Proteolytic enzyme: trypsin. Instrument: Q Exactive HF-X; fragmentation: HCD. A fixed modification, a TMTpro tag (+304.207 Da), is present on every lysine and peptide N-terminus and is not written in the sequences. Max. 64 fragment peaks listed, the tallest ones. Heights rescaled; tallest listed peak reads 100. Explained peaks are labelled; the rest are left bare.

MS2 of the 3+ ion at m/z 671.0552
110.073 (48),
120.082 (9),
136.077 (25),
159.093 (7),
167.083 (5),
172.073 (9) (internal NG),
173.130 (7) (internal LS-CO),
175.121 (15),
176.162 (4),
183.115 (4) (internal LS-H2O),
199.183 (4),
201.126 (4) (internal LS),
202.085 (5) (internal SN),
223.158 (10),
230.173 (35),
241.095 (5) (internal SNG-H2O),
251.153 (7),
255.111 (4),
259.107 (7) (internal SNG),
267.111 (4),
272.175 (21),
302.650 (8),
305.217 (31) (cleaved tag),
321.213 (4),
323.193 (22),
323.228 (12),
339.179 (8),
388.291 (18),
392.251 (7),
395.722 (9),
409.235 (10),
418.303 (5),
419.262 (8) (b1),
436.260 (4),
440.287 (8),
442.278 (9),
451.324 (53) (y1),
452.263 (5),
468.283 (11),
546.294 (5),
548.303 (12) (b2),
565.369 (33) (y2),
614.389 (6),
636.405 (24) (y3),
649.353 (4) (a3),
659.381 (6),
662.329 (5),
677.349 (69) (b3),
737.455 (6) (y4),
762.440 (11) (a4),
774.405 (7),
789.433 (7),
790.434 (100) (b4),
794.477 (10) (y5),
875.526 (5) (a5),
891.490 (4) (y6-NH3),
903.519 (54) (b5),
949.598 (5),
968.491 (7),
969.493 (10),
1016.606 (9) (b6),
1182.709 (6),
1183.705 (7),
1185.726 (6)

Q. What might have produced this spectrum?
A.
- NEELLLSNGTANK - 99%

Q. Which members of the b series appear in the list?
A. b1, b2, b3, b4, b5 and b6.